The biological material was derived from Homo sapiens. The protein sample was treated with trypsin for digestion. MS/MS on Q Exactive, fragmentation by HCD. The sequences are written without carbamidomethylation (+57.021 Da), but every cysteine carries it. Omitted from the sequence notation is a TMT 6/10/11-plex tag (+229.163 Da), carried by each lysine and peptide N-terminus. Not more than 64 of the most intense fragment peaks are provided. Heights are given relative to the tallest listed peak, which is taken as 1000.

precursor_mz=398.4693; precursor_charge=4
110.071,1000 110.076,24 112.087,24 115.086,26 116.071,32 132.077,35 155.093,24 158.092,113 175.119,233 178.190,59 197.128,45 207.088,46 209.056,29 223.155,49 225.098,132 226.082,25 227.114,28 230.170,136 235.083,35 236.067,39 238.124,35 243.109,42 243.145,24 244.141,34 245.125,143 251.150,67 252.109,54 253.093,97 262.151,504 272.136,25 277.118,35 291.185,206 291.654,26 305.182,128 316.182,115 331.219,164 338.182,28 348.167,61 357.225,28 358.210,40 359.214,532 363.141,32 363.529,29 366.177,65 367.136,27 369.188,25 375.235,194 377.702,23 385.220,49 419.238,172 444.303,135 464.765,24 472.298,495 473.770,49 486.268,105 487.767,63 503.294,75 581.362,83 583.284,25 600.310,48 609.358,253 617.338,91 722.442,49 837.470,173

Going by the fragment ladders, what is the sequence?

Precursor: m/z 398.4693; charge: 4+; neutral mass: 1589.848 Da.

y-ion series, C-terminus onward, starting at 19.018 (water plus a proton):
y1 175.119: +156.101 = R
y2 262.151: +87.032 = S
y3 375.235: +113.084 = L/I
y4 503.294: +128.059 = Q
y5 617.338: +114.044 = N
Last y ion to MH+: 973.52 = a gap that this step does not resolve

b series, N-terminal residue first, counted from a proton (1.007):
b1 359.214: +358.207 = E with the terminal +229.16
b2 472.298: +113.084 = L/I
b3 609.358: +137.060 = H
b4 722.442: +113.084 = L/I
b5 837.470: +115.028 = D

Across the two ladders, b 837.470 to the complement of y 617.338: 137.05 = H

matched_peptide = ELHLDHNQISR; calculated_mass = 1589.848 Da. These steps cannot tell L from I.

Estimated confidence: 0.99
Interpreted peaks: 175.119 y1, 262.151 y2, 375.235 y3, 503.294 y4, 617.338 y5, 377.702 y6++, 359.214 b1, 472.298 b2, 609.358 b3, 305.182 b3++, 722.442 b4, 837.470 b5, 419.238 b5++, 487.767 b6++, 363.529 b7+++, 158.092 y1-NH3, 244.141 y2-H2O, 245.125 y2-NH3, 357.225 y3-H2O, 358.210 y3-NH3, 486.268 y4-NH3, 243.145 y4-H2O++, 600.310 y5-NH3, 369.188 y6-NH3++, 331.219 a1, 444.303 a2, 581.362 a3, 223.155 LH-CO internal, 225.098 DH-CO internal, 243.109 NQ internal, 251.150 LH internal, 252.109 HN internal, 253.093 DH internal, 366.177 HLD internal, 367.136 DHN internal, 110.071 immonium H, 112.087 immonium R-NH3, 230.170 tag ion